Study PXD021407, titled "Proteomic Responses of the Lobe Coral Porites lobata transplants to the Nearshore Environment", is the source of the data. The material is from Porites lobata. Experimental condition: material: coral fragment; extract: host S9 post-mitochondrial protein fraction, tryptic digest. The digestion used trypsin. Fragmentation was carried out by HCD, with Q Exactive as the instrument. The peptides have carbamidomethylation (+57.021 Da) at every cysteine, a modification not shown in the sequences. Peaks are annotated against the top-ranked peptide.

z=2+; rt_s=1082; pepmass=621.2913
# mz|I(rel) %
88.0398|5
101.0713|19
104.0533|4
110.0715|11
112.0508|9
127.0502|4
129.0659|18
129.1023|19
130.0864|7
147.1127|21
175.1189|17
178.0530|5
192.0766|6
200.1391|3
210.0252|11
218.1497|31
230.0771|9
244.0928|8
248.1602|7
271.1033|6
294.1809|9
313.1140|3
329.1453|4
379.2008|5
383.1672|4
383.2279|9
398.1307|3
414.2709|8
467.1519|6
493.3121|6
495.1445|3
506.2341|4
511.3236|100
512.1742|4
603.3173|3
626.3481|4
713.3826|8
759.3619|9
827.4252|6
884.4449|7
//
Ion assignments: 147.1127 y1; 218.1497 y2; 414.2709 y4; 511.3236 y5; 626.3481 y6; 713.3826 y7; 827.4252 y8; 884.4449 y9; 129.0659 b2; 244.0928 b3; 129.1023 y1-H2O; 130.0864 y1-NH3; 200.1391 y2-H2O; 398.1307 b5-NH3; 512.1742 b6-NH3; 101.0713 a2; 230.0771 internal DN; 294.1809 internal PPV; 88.0398 imm D
Best match: GADNGNSDPPVAK (very high)
Modifications: none; Chemical formula: C50H80N16O21; Precursor error: -0.3 ppm; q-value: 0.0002; Organism: Porites lobata; Neutral mass: 1240.568 Da; Residues whose order the peaks leave open: G1-A2, P10-V11